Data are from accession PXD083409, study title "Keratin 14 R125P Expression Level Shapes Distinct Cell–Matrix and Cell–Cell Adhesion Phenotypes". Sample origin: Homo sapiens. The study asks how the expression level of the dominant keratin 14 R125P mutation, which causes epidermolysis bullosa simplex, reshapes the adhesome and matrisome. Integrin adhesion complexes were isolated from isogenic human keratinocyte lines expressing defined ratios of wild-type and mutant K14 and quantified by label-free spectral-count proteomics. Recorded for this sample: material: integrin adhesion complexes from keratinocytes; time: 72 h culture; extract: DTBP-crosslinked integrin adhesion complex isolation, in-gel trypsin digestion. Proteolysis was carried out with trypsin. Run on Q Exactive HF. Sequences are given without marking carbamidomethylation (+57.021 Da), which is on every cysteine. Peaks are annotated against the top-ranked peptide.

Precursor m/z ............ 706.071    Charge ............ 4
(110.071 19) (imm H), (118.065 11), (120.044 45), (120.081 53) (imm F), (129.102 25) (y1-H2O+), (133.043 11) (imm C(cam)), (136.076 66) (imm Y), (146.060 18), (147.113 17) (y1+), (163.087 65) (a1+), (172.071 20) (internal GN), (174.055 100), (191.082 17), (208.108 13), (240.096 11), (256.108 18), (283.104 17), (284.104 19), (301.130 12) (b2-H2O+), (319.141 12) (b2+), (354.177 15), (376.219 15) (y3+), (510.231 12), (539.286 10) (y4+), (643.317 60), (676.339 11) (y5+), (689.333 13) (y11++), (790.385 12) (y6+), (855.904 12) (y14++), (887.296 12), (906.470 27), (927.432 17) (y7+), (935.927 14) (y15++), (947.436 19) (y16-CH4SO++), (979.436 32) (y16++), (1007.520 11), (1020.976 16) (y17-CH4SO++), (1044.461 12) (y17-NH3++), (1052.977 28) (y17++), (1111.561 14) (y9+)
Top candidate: W(+3.99)QQGNVFSCSVM(+15.99)HEALHNHYTQK (confidence 0.90)
Mods: oxidation to kynurenine on W1 and oxidation on M12
Calculated mass: 2820.2497 Da
Explained intensity: 56%
Backbone bonds with an ion: 13 of 22
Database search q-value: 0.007